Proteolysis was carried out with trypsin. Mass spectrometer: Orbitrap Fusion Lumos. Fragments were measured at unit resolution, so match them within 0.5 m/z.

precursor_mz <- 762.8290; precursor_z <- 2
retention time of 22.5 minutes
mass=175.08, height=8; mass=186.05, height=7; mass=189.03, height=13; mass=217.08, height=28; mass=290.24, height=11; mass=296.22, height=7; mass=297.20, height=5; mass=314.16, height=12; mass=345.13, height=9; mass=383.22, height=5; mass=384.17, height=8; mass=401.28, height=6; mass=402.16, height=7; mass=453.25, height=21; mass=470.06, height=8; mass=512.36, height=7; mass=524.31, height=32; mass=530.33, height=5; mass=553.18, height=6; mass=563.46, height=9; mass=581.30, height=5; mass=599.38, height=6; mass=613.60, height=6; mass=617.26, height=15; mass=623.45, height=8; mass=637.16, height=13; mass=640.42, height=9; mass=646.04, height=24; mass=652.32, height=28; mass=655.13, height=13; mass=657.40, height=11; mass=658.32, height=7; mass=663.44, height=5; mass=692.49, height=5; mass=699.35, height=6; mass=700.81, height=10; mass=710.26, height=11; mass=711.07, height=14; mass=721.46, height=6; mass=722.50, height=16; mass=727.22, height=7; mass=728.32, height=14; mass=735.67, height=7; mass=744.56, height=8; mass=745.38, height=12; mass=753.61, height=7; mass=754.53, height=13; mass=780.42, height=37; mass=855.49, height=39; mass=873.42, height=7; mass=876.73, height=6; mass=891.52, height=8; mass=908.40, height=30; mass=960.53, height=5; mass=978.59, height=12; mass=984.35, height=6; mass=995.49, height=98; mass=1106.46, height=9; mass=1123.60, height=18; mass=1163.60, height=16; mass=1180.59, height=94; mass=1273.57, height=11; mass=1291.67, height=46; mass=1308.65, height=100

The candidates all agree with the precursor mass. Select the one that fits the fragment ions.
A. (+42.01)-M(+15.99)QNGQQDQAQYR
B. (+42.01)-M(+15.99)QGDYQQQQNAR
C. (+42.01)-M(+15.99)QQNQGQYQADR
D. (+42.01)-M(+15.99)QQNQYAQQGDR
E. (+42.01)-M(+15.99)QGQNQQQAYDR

E; (+42.01)-M(+15.99)QGQNQQQAYDR.

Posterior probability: 0.99
Annotation:
ion	m/z
y1+	175.08
y3+	453.25
y4+	524.31
y5+	652.32
y6+	780.42
y7+	908.40
b5+	617.26
b6+	745.38
b7+	873.42
y7-NH3+	891.52
b5-H2O+	599.38
b6-H2O+	727.22
b6-NH3+	728.32
b8-NH3+	984.35
y2+ or a2+	290.24